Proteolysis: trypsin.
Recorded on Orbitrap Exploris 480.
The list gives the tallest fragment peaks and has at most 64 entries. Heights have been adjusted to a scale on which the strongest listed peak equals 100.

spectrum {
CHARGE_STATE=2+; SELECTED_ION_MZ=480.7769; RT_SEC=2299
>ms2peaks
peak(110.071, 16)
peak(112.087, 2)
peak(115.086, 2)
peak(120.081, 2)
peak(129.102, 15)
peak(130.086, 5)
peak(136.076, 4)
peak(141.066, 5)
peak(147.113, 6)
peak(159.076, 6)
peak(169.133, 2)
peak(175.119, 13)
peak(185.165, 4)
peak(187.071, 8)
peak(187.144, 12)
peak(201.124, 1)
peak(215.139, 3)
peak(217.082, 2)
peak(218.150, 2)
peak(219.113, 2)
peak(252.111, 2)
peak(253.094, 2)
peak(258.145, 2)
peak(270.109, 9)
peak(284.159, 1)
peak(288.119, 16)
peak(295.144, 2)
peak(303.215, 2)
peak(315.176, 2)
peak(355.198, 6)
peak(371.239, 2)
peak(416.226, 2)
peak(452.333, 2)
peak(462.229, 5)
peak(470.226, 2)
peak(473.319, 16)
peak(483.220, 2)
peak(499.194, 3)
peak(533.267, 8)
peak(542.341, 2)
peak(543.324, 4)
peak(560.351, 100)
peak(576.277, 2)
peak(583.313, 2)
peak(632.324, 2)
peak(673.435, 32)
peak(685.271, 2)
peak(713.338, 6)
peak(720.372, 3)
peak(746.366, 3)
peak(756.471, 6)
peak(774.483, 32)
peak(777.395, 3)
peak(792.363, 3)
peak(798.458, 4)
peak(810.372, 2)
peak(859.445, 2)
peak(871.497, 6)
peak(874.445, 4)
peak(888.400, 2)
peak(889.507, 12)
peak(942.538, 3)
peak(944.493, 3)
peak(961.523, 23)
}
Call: ADTISGLKR
Chance of being right: 99%
PTMs: none; Elemental formula: C40H73N13O14; Calculated monoisotopic mass: 959.5400 Da; Matched intensity: 63%; Bond coverage: 7 of 8; Observed mass: 959.539 Da; Stretches of unproven order: G6-L7
Peak annotations: 175.119 y1, 303.215 y2, 473.319 y4, 560.351 y5, 673.435 y6, 774.483 y7, 889.507 y8, 187.071 b2, 288.119 b3, 542.341 y5-H2O, 543.324 y5-NH3, 756.471 y7-H2O, 871.497 y8-H2O, 270.109 b3-H2O, 470.226 b5-H2O, 159.076 a2, 187.144 internal TI-CO, 201.124 internal IS, 215.139 internal TI, 217.082 internal DT, 258.145 internal ISG, 112.087 imm. R-NH3